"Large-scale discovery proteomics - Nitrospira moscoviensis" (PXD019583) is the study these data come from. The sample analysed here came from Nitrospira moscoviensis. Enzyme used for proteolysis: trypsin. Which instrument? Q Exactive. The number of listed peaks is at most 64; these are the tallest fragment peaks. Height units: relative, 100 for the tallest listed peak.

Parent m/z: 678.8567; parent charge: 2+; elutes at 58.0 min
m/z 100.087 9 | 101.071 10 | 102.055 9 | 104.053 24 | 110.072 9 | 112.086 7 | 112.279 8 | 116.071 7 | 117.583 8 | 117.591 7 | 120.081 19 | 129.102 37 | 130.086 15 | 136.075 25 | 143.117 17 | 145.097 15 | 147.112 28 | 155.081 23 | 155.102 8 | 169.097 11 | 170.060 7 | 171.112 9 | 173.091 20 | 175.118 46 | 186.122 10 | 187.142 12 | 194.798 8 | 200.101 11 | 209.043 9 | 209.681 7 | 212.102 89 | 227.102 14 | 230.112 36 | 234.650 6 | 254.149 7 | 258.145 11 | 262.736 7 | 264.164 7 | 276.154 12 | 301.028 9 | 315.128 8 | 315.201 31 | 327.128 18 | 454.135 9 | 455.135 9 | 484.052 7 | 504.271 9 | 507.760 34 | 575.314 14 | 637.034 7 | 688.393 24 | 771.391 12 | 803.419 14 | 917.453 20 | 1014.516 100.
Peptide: ATGLPGGDISALER (confidence 0.99)
Elemental formula: C57H97N17O21
Calculated mass: 1355.7045 Da
Cleavages seen: 8 of 13
From protein: Putative Hydrolase with N-terminal DNA-binding domain (NITMOv2_4601, A0A0K2GJ50)
Residues: 28-41
What each peak is: y1+ 175.12, y5+ 575.31, y6+ 688.39, y7+ 803.42, y9+ 917.45, y10+ 1014.52, y10++ 507.76, b2+ 173.09, b3+ 230.11, b2-H2O+ 155.08, b3-H2O+ 212.10, a2+ 145.10, int GL-CO 143.12, int GL 171.11, int PGGD 327.13, imm(E) 102.06, imm(R-NH3) 112.09